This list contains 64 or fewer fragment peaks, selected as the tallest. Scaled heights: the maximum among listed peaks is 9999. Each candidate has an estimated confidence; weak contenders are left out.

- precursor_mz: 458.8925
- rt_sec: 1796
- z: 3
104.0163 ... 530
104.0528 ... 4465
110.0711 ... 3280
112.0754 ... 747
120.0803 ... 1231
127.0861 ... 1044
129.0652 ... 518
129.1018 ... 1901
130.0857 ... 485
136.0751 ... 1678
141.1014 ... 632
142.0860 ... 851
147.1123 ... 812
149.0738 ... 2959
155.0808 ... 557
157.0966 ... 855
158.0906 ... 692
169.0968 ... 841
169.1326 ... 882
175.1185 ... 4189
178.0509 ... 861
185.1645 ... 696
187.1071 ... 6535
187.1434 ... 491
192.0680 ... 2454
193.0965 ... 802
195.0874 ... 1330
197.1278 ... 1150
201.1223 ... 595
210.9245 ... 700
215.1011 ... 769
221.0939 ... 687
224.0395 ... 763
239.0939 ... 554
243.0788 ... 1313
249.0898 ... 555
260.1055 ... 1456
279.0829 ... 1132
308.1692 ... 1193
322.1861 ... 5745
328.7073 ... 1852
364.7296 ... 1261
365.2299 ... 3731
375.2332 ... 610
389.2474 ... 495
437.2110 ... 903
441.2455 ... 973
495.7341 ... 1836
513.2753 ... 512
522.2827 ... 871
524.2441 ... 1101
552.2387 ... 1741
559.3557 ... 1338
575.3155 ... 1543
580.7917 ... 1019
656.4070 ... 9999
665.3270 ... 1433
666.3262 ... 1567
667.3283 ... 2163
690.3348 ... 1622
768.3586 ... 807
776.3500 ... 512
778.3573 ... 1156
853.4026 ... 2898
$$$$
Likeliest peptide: DVLGHYDAETVR
Reliability: very strong, 99%
Mods: none; Elemental formula: C59H91N17O21; Monoisotopic mass: 1373.6575 Da; Matched intensity: 29%; Bond coverage: 8 of 11; Precursor neutral mass: 1373.656 Da
Fragment ions: a_2 at 187.1071, y_1 at 175.1185, imm. H at 110.0711, y_7 at 853.4026, y_8^2+ at 495.7341, imm. Y at 136.0751, y_6 at 690.3348, y_5 at 575.3155, int(LGH) at 308.1692, y_9^2+ at 524.2441, y_10^2+ at 580.7917, b_2 at 215.1011, y_1-NH3 at 158.0906, y_3 at 375.2332

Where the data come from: Digested with trypsin. Instrument used: Q Exactive HF.